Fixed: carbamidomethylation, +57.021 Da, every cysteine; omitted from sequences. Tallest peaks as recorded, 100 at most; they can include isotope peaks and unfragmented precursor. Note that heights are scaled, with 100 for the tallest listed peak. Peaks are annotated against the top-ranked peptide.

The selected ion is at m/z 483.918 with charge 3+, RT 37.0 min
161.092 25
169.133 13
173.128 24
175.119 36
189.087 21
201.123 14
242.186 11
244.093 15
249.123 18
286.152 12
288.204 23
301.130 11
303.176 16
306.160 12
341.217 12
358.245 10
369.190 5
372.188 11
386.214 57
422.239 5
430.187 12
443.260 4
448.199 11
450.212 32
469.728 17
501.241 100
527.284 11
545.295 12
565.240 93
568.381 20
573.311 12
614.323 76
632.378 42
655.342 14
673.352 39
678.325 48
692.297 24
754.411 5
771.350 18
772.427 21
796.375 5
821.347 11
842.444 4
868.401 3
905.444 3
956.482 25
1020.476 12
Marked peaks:
ion	m/z
y1	175.12
y2	303.18
y3	450.21
y4	565.24
y5	678.33
y7	905.44
y8	1020.48
b2	189.09
b5	545.30
b6	673.35
b7	772.43
b8(2+)	443.26
y2-NH3	286.15
y3-CH4SO	386.21
y4-CH4SO	501.24
y5-CH4SO	614.32
y8-CH4SO	956.48
b5-H2O	527.28
b6-H2O	655.34
b7-H2O	754.41
a2	161.09
internal-QVI	341.22
internal-KDQ	372.19
Shortlist: {"TSIKDQVIDM(+15.99)QR": "99%"}
Modified residues: oxidation on M10 | Chemical formula: C59H104N18O22S | Theoretical neutral mass: 1448.7293 Da | Share of listed intensity explained: 67% | Bond coverage: 9 of 11 | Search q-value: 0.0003 | From protein: Fibrinogen alpha chain (LOC106578169, A0A1S3N9Y0) | Position in protein: 154-165 | Organism: Salmo salar | Residues the ladder does not order: T1-S2, I3-K4

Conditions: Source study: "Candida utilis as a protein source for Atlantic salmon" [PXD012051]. Derived from Salmo salar. Plasma diluted to 40 µg protein, in-solution trypsin digestion, ZipTip C18 cleanup; nanoLC on 50 cm Acclaim PepMap C18 coupled to Q Exactive, DDA top-10 HCD, label-free MS1 quantification with MaxQuant. Sample conditions: material: blood plasma. The peptides come from proteins digested with trypsin. Note that the instrument was Q Exactive.